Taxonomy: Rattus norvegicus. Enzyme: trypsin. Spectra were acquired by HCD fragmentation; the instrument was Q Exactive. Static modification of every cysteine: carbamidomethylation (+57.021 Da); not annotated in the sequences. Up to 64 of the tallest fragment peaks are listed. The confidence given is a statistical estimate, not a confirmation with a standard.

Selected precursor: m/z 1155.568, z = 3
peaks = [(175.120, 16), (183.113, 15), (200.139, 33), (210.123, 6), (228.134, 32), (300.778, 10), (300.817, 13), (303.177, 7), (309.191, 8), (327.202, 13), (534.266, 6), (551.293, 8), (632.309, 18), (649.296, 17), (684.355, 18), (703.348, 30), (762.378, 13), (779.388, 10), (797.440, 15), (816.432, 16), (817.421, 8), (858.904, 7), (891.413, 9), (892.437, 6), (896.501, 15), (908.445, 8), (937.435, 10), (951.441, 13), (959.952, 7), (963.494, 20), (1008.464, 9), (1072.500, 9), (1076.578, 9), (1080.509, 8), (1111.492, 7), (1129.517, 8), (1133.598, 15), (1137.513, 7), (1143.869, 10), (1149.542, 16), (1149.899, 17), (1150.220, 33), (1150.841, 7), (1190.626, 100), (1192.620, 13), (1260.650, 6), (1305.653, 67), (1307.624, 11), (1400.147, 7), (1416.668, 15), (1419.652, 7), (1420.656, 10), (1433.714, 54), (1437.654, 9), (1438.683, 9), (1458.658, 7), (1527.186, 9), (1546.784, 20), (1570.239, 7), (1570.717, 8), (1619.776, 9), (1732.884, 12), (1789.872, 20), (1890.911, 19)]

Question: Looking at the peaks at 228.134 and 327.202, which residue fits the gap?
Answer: Delta = 99.068; match: valine (V) (residue mass 99.068).

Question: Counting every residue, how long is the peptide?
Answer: It has 31 residues.

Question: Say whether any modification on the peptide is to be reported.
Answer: Yes. To report: deamidation on N20.

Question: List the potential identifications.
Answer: QVVSHDLEEETGLHTGWIQN[Deamidated]GGLFIASNQQR, 99%

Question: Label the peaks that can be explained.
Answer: [(1190.626, "y11"), (1305.653, "y12"), (1433.714, "y13"), (200.139, "a2"), (228.134, "b2"), (703.348, "y6"), (963.494, "y8"), (1546.784, "y14"), (1789.872, "y16"), (632.309, "y5"), (1149.899, "precursor-NH3(3+)"), (649.296, "b6-NH3"), (175.120, "y1"), (816.432, "y7"), (1133.598, "y10"), (1416.668, "y13-NH3"), (327.202, "b3"), (762.378, "b7-NH3"), (951.441, "b17-NH3(2+)"), (1732.884, "y15"), (1420.656, "b13-NH3"), (891.413, "b8-NH3"), (1076.578, "y9"), (1129.517, "b20-NH3(2+)"), (309.191, "b3-H2O"), (908.445, "b8"), (551.293, "b5"), (1080.509, "b19(2+)"), (959.952, "b17(2+)"), (303.177, "y2"), (210.123, "b2-H2O"), (534.266, "b5-NH3")]

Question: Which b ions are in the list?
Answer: b2, b3, b5, b8, b17 and b19.

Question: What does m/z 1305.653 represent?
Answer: Peak at m/z 1305.653, assigned y12: the last 12 residues (NGGLFIASNQQR), charge 1+.